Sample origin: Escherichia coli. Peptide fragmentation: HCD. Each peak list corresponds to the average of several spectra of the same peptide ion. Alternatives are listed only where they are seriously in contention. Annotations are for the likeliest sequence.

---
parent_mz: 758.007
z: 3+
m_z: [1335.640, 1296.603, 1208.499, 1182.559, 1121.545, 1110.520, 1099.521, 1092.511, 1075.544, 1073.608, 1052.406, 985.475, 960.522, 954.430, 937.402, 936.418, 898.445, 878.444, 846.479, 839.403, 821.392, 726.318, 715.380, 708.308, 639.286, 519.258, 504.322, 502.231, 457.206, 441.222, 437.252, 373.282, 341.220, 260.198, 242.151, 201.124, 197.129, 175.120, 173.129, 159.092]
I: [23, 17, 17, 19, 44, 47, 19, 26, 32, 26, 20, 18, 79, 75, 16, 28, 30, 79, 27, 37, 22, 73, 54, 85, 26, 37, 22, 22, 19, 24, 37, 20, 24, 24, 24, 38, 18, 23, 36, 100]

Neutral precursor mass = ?
In daltons, 2270.999, from (m/z − 1.00728) × 3.

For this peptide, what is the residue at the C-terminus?
Arginine, symbol R.

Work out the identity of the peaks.
159.092 -> imm W | 173.129 -> int LS-CO | 175.120 -> y1 | 197.129 -> int PV | 201.124 -> int LS | 441.222 -> y3 | 502.231 -> b4-NH3 | 519.258 -> b4 | 639.286 -> y5-H3PO4 | 715.380 -> b6 | 726.318 -> y6-H3PO4 | 839.403 -> y7-H3PO4 | 878.444 -> b7 | 954.430 -> y8-H3PO4 | 1052.406 -> y8 | 1110.520 -> y10-H3PO4 | 1121.545 -> b9 | 1208.499 -> y10 | 1296.603 -> y11-H3PO4 | 1335.640 -> b11

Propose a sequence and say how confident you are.
KFENPVYWGVDLSS(+79.97)EHER, highly likely

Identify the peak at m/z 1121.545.
The annotation at m/z 1121.545 is b9, which stands for the first 9 residues (KFENPVYWG), charge 1+.